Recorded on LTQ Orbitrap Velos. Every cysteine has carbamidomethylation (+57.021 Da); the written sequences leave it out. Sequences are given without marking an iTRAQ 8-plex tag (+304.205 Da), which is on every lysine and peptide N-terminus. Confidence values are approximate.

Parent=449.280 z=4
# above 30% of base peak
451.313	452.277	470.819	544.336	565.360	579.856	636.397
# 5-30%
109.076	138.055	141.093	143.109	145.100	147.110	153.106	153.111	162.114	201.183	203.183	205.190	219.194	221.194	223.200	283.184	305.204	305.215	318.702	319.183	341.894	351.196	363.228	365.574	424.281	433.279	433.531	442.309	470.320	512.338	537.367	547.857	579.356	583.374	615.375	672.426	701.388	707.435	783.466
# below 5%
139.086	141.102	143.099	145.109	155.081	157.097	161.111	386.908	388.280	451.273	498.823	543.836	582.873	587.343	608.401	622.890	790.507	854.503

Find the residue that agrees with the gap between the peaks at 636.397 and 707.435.
Peak-to-peak difference 71.038; matches alanine (A), residue mass 71.037.

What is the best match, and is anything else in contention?
FLAAM[+15.9949]GKK
Posterior probability: 99%
Also possible: none close

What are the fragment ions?
451.31 = y1, 442.31 = y2 2+, 470.82 = y3 2+, 544.34 = y4 2+, 363.23 = y4 3+, 579.86 = y5 2+, 386.91 = y5 3+, 615.38 = y6 2+, 452.28 = b1, 565.36 = b2, 636.40 = b3, 707.44 = b4, 512.34 = y4-CH4SO 2+, 547.86 = y5-CH4SO 2+, 583.37 = y6-CH4SO 2+, 424.28 = a1, 537.37 = a2, 608.40 = a3, 433.28 = prec-CH4SO 4+, 305.22 = whole tag, 433.53 = prec-CH4SO 4+ iso1